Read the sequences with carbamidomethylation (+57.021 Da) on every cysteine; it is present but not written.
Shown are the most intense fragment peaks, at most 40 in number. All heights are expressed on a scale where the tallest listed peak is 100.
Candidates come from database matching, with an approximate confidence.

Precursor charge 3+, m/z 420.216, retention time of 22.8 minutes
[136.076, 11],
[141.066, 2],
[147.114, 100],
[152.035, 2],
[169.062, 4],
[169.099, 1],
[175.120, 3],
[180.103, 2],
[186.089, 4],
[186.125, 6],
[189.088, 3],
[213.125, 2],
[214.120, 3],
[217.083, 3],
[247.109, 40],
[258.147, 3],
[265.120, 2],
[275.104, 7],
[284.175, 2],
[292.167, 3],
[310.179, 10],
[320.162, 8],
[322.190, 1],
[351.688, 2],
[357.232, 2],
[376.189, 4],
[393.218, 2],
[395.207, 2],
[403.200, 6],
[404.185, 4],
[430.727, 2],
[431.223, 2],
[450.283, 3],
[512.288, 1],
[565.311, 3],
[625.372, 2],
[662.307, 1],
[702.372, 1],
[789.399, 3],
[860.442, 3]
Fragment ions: y1 (147.114); y3 (450.283); y4 (565.311); y5 (702.372); y5++ (351.688); y6 (789.399); y6++ (395.207); y7 (860.442); y7++ (430.727); b2 (186.089); b2-NH3 (169.062); internal NV-CO (186.125); internal NV (214.120); internal VAS (258.147)
Sequences that fit:
1) GQNVASHDFRK - very strong, 99%
Modifications: none
Formula: C53H83N19O17
Calculated mass: 1257.6214 Da
Matched intensity: 52%
Bonds covered: 7 of 10
Protein match: Egg-specific protein (693022, Q17219)
Taxon: Bombyx mori
Observed mass: 1257.626 Da
Cleavage: one end was not made by the enzyme

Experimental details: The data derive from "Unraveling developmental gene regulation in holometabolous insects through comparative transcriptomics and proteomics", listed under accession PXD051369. The origin of the sample is Bombyx mori. Sample conditions: material: whole animal; time: egg, freshly laid (white); stage: egg. Digest: trypsin. The fragmentation method was HCD, and the measurements were made on Orbitrap Exploris 480.